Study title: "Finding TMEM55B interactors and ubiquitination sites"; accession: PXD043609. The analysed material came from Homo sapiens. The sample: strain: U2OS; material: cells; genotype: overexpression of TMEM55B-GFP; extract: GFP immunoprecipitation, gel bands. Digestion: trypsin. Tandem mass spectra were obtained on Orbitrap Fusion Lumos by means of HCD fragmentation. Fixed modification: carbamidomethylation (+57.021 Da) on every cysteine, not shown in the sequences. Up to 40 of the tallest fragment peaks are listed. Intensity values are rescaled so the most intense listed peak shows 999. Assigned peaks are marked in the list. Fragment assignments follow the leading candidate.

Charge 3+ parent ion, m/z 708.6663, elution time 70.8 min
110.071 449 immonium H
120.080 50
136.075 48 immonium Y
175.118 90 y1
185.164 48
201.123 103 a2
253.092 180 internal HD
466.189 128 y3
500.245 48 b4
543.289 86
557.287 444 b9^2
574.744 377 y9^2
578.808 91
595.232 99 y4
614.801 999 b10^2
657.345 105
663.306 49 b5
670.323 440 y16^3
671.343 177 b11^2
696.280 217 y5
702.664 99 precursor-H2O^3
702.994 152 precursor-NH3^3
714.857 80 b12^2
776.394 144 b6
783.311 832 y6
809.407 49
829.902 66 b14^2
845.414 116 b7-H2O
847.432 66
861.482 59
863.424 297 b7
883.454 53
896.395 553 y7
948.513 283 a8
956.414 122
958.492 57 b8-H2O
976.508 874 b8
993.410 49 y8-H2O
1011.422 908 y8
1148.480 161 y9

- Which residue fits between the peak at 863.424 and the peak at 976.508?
  Spacing 113.084 -> leucine or isoleucine (L/I), residue mass 113.084.

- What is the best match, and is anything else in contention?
  DLRDYLSLHDISTEMCR [99%]